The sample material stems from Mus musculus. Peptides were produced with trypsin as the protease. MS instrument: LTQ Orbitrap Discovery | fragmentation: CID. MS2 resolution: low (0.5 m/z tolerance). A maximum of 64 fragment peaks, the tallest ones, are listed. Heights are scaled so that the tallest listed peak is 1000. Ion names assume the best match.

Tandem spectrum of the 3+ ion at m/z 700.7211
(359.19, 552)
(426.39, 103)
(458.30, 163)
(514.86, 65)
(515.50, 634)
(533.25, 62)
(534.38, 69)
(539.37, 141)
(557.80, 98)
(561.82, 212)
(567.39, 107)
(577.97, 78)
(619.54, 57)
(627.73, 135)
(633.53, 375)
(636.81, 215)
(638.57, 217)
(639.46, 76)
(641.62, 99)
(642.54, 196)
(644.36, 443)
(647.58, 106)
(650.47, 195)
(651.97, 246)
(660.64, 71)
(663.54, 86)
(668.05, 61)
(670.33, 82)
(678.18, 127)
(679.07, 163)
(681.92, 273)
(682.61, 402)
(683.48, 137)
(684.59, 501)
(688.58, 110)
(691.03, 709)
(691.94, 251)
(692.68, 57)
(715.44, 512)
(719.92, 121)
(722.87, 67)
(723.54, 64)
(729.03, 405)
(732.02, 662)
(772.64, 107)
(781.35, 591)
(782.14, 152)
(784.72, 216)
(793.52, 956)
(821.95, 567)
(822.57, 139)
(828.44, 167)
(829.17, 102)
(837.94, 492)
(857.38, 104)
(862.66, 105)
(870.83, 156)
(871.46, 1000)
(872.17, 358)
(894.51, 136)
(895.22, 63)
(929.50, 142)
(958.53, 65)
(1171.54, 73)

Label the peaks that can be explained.
359.19  y3+
458.30  y4+
515.50  y5+
644.36  y6+
715.44  y7+
828.44  y8+
929.50  y9+
557.80  y10++
650.47  y12++
732.02  y13++
781.35  y14++
837.94  y15++
894.51  y16++
958.53  y17++
426.39  b4+
539.37  b5+
638.57  b6+
1171.54  b10+
636.81  b11++
729.03  b13++
793.52  b14++
821.95  b15++
871.46  b16++
722.87  y13-H2O++
772.64  y14-H2O++
829.17  y15-H2O++
684.59  b12-H2O++
719.92  b13-H2O++
862.66  b16-H2O++
639.46  b6+ isotope

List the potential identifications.
SPQLLVYNAK[+57.0215]TLAEGVPSR
Match probability: 85%

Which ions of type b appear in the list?
b4, b5, b6, b10, b11, b13, b14, b15 and b16.